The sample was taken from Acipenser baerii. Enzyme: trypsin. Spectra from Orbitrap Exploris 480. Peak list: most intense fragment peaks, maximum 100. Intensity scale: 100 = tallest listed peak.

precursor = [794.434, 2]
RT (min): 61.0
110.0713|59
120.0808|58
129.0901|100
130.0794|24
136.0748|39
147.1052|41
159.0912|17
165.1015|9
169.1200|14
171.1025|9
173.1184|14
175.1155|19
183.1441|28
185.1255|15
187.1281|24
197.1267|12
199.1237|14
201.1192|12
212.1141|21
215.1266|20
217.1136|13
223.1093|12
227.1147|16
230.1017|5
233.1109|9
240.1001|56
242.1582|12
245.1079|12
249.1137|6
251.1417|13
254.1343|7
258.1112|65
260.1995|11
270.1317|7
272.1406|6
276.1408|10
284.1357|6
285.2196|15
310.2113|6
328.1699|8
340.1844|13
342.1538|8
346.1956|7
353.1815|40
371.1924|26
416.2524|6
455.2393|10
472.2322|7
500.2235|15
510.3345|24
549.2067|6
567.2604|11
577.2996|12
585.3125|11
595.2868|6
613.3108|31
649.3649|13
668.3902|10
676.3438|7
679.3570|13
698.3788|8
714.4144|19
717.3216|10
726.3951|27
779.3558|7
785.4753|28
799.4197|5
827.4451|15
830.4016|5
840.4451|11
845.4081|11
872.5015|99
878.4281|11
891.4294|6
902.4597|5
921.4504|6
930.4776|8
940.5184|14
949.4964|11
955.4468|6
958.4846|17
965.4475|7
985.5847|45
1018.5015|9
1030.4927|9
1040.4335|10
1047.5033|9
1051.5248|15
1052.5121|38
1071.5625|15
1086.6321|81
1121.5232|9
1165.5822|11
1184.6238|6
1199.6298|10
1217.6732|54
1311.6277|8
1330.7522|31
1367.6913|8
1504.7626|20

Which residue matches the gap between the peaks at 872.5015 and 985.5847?
The gap amounts to 113.0832; the matching residue is leucine or isoleucine (L/I) at residue mass 113.0841.

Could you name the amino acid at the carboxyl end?
Lysine [K].

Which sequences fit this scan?
EQLMTISAGFHLLK (99%)

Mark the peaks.
110.0713  H immonium
120.0808  F immonium
240.1001  b2-H2O
258.1112  b2
260.1995  y2
342.1538  internal-GFH
353.1815  b3-H2O
371.1924  b3
455.2393  internal-GFHL
510.3345  y4
785.4753  y7
872.5015  y8
985.5847  y9
1086.6321  y10
1217.6732  y11
1311.6277  b12-NH3
1330.7522  y12

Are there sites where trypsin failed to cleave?
No, none.